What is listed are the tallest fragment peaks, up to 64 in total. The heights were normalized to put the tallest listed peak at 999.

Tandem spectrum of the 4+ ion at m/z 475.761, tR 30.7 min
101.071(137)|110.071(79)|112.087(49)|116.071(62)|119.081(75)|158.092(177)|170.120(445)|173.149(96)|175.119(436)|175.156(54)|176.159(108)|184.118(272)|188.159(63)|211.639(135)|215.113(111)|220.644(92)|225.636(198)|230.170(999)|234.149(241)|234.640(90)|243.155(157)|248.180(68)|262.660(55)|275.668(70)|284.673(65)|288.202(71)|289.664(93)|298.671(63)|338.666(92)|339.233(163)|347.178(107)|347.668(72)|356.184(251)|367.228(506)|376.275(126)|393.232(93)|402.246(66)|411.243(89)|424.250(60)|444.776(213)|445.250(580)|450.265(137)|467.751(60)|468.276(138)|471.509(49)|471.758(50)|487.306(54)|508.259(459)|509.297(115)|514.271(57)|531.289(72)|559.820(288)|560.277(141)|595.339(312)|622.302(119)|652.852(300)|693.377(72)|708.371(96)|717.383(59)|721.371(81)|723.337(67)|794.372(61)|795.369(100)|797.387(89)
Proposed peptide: [TMT6plex]-HTQDATEK[TMT6plex]ENLR - confident
Modified residues: a TMT 6/10/11-plex tag on the N-terminus and a TMT 6/10/11-plex tag on K8; Elemental formula: C74[13C]8H136N22[15N]2O27; Monoisotopic mass: 1899.0216 Da; Species: Mus musculus
Peak assignments: 101.071 = imm Q | 110.071 = imm H | 112.087 = imm R-17 | 158.092 = y1-17 | 175.119 = y1 | 184.118 = b1^2 | 225.636 = b2-18^2 | 230.170 = whole tag | 234.640 = b2^2 | 288.202 = y2 | 289.664 = b3-18^2 | 298.671 = b3^2 | 339.233 = a1 | 347.178 = b4-18^2 | 347.668 = b4-17^2 | 356.184 = b4^2 | 367.228 = b1 | 402.246 = y3 | 444.776 = y5^2 | 450.265 = b2-18 | 468.276 = b2 | 471.509 = precursor-17^4 | 471.758 = precursor-17^4+i | 487.306 = EK[TMT6plex] internal | 509.297 = y6^2 | 531.289 = y4 | 559.820 = y7^2 | 595.339 = y8^2 | 652.852 = y9^2 | 708.371 = y10-17^2

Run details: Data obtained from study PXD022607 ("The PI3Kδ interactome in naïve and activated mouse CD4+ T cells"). The sample under study is from Mus musculus. Streptavidin pull-down of p110δ-AviTag or control from lysates; in-gel trypsin digestion; TMT10plex labelling; high-pH reversed-phase fractionation; nLC-MS/MS on Q Exactive Plus with HCD. The sample: material: CD4+ T cell blasts; extract: streptavidin affinity purification; mixed: p110δ-AviTag vs control pull-down, unstimulated vs TCR-stimulated. Proteins were cut into peptides with trypsin. How were the spectra acquired? On Q Exactive Plus, using HCD.